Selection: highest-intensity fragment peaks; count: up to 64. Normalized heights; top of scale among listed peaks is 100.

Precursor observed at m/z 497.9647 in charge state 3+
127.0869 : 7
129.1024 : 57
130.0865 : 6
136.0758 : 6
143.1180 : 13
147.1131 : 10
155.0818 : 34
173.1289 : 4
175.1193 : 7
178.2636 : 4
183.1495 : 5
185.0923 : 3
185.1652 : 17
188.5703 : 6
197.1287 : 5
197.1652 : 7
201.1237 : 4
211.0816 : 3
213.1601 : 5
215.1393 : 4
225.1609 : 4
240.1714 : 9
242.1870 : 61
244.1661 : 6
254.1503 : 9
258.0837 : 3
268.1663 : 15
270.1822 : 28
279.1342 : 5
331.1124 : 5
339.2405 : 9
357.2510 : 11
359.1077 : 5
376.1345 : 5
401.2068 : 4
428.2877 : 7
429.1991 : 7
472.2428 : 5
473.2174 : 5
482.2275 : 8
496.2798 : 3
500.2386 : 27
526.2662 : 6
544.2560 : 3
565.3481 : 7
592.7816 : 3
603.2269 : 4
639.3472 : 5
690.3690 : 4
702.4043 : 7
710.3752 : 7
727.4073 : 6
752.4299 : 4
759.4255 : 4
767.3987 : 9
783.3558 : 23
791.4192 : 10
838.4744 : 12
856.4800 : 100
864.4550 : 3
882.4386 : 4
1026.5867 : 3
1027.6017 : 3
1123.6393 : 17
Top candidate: (+57.02)-VLVPGIPGHHAPIK [leaning]
Observed mass: 1490.872 Da
Peak annotations: {"int PG-CO": 127.0869, "a1": 129.1024, "y1-NH3": 130.0865, "y1": 147.1131, "int PG": 155.0818, "int LV-CO": 185.1652, "int VP": 197.1287, "int LV": 213.1601, "a2": 242.1870, "int VPG": 254.1503, "int PGI": 268.1663, "b2": 270.1822, "y3-H2O": 339.2405, "y3": 357.2510, "y4": 428.2877, "int PGHH": 429.1991, "int PGHHA": 500.2386, "y5": 565.3481, "y6": 702.4043, "y7": 759.4255, "y8": 856.4800, "y10": 1026.5867, "y11": 1123.6393}

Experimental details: Sample source (organism): Mus musculus. Experimental condition: strain: EGFP-SSC cell line; material: spermatogonial stem cell lysate; treatment: H3K9me2 peptide bait; time: 48 h differentiation co-culture; extract: biotin-streptavidin peptide pull-down, on-bead digest. Proteins were proteolysed with trypsin. Acquisition instrument: Orbitrap Fusion Lumos. Where isotope peaks gave a fragment's charge, it was converted to its singly charged m/z.